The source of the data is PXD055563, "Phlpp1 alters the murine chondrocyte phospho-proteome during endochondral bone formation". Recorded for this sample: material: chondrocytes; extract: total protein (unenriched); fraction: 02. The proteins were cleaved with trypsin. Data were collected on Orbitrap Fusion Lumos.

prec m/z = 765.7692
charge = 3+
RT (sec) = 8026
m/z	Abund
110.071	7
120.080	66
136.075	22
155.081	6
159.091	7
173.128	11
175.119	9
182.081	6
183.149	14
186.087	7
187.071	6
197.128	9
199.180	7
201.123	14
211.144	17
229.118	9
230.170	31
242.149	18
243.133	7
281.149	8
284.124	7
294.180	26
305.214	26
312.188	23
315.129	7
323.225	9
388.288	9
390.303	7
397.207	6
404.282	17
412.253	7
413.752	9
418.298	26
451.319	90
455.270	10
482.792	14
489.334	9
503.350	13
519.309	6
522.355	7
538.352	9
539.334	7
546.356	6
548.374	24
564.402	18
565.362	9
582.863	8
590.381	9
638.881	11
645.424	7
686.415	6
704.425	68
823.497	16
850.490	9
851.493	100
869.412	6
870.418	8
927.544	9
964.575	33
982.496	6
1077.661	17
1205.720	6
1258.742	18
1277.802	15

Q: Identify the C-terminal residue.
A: Residue: tyrosine (Y).

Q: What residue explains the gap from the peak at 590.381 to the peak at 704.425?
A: Subtraction gives 114.044, which matches the residue mass of asparagine (N) (114.043).

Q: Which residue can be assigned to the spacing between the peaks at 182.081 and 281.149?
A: gap=99.068; residue=valine (V); residue mass=99.068

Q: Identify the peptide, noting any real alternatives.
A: (tmtpro)-VVSNFILQALQGEPLTVY
Conf.: 0.99

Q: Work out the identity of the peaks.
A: imm F = 120.080 | imm Y = 136.075 | y1 = 182.081 | y2 = 281.149 | internal GEP = 284.124 | tag ion = 305.214 | internal QGE = 315.129 | internal GEPL = 397.207 | b1 = 404.282 | b2 = 503.350 | b3 = 590.381 | b4-H2O = 686.415 | b4 = 704.425 | a5 = 823.497 | b5 = 851.493 | b6 = 964.575 | b7 = 1077.661 | b8 = 1205.720 | b9-H2O = 1258.742

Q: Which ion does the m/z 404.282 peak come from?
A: The signal at m/z 404.282 is annotated b1: the first residue (V), charge 1+.

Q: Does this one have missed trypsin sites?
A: No missed cleavages.

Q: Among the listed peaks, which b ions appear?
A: b1, b2, b3, b4, b5, b6, b7 and b8.

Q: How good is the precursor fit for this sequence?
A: theoretical_mz=765.7688; error=+0.5 ppm.